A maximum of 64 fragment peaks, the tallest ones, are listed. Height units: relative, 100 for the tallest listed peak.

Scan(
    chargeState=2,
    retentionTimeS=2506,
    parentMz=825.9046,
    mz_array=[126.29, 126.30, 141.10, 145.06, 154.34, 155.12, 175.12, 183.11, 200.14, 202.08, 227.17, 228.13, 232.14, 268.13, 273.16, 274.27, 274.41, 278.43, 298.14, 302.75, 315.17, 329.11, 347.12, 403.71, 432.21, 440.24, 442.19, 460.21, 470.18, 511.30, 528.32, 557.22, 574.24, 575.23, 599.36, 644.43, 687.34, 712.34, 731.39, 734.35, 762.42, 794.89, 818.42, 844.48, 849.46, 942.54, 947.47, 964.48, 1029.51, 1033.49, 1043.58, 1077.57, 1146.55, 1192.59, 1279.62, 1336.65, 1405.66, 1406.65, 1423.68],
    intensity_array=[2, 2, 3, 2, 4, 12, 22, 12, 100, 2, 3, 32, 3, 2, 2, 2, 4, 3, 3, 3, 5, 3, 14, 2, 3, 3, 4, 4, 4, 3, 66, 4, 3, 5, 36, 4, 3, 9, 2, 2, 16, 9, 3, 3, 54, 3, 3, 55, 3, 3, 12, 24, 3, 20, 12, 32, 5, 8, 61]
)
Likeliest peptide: NISGSDIDSYAPAK[+57.0215]R (70%)
Precursor neutral mass: 1649.795 Da
Peak labels:
| m/z | ion |
|---|---|
| 200.14 | a2 |
| 528.32 | y4 |
| 1423.68 | y13 |
| 964.48 | y8 |
| 849.46 | y7 |
| 599.36 | y5 |
| 228.13 | b2 |
| 1336.65 | y12 |
| 1077.57 | y9 |
| 175.12 | y1 |
| 1192.59 | y10 |
| 762.42 | y6 |
| 347.12 | int(SGSD) |
| 1279.62 | y11 |
| 712.34 | y13++ |
| 1406.65 | y13-NH3 |
| 1405.66 | y13-H2O |
| 315.17 | b3 |
| 442.19 | b5-NH3 |
| 557.22 | b6-NH3 |
| 687.34 | b7 |
| 511.30 | y4-NH3 |
| 574.24 | b6 |
| 298.14 | b3-NH3 |
| 145.06 | int(SG) |

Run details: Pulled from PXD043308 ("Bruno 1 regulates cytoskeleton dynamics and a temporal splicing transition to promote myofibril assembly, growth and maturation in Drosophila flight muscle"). Taxon: Drosophila melanogaster. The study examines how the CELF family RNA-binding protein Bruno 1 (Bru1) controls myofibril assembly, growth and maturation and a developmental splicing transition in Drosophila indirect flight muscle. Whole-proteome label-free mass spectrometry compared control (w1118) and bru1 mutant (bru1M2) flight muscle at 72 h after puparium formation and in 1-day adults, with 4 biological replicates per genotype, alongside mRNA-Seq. Sample details: material: flight muscle. Digest: trypsin. Precursors were fragmented using HCD; instrument: Q Exactive HF.